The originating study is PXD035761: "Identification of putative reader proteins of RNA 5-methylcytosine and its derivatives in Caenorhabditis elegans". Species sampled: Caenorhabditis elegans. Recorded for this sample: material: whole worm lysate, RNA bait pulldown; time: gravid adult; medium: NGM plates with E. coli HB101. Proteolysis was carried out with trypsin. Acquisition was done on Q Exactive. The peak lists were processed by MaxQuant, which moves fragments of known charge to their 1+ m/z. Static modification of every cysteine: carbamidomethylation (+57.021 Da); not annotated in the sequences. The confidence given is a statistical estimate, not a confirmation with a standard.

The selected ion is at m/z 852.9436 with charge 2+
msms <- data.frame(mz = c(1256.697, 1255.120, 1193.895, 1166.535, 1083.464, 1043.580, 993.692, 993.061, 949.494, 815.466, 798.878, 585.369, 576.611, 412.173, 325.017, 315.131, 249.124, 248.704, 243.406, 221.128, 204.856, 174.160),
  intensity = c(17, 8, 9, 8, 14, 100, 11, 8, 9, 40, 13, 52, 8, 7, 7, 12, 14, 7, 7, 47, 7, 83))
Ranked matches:
1. TFAENVDLTEPILSR: 0.90
Formula: C75H121N19O26
Theoretical neutral mass: 1703.8730 Da
Error: -0.2 ppm
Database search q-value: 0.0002
Source protein: DNA replication licensing factor MCM2 (mcm-2, Q9XXI9)
Residues: 617-631
Protein's organism: Caenorhabditis elegans
Order not shown by the fragments: T1-F2, A3-E4, N5-V6, D7-L8, T9-E10, P11-R15
Ions assigned:
585.369 → y5
815.466 → y7
1043.580 → y9
1256.697 → y11
249.124 → b2
221.128 → a2
315.131 → internal-AEN